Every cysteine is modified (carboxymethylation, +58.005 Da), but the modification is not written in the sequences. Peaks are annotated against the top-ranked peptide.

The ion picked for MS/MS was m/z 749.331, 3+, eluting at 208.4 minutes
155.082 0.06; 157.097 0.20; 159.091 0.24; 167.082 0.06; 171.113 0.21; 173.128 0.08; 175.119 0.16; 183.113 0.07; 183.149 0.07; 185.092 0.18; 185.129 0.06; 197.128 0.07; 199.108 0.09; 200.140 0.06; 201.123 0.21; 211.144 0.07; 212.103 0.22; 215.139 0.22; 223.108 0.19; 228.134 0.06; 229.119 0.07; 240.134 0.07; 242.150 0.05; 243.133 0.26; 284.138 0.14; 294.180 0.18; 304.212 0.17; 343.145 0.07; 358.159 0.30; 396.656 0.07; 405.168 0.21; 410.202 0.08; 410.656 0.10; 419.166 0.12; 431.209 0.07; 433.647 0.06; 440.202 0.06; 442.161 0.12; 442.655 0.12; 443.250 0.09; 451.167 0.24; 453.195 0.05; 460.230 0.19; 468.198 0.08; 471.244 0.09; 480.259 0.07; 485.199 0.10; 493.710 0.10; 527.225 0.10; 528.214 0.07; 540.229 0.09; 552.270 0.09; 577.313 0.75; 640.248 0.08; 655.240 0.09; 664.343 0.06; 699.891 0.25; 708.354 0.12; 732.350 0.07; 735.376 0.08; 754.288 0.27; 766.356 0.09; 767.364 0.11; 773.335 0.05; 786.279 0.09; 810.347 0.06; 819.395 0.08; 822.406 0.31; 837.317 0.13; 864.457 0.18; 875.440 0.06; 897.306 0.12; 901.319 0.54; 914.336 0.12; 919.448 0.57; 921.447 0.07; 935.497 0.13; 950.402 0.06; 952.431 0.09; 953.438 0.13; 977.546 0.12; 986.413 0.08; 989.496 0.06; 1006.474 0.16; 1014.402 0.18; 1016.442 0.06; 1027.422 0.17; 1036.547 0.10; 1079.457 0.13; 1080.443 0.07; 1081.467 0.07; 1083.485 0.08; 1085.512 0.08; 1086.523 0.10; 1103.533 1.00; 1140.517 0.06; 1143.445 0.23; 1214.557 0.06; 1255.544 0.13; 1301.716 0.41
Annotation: y2 +FK (294.180) | y3 +W (480.259) | y4 +P (577.313) | y5 +M (708.354) | y6 +N (822.406) | y7 +P (919.448) | y7²⁺ (460.230) | y8 +S (1006.474) | y9 +P (1103.533) | y9²⁺ (552.270) | b4 (468.198) | b6 +GD (640.248) | b7 +N (754.288) | b8 +M[Oxidation] (901.319) | b8²⁺ (451.167) | b9 +L (1014.402) | b10 +E (1143.445) | y9-H2O (1085.512) | y10-H2O (1214.557) | b8-H2O²⁺ (442.161) | b8-NH3²⁺ (442.655) | b10-CH4SO (1079.457) | a4 (440.202) | a9 (986.413) | internal PS-CO (157.097) | internal PS-H2O (167.082) | internal PS (185.092) | internal PN (212.103) | internal LE-CO (215.139) | internal LE (243.133) | internal PW (284.138) | internal PNM (343.145) | internal PWF (431.209) | internal PSPNM (527.225) | W immonium (159.091) | y9-H2O 13C (1086.523)
Likeliest peptide: SGWHGDNM[Oxidation]LEPSPNMPWFK, very strong, 99%
Modified residues: oxidation on M8; Explained intensity: 53%; Backbone bonds with an ion: 13 of 18; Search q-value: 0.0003; Measured neutral mass: 2244.971 Da; Cleavage: one end was not made by the enzyme

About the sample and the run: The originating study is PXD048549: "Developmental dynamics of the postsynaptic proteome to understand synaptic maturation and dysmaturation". Species listed for the study: Callithrix jacchus and Mus musculus. Conditions of this sample: health: normal; time: adult; extract: postsynaptic density fraction. Proteins were proteolysed with trypsin. Which instrument and fragmentation? Q Exactive HF-X and HCD.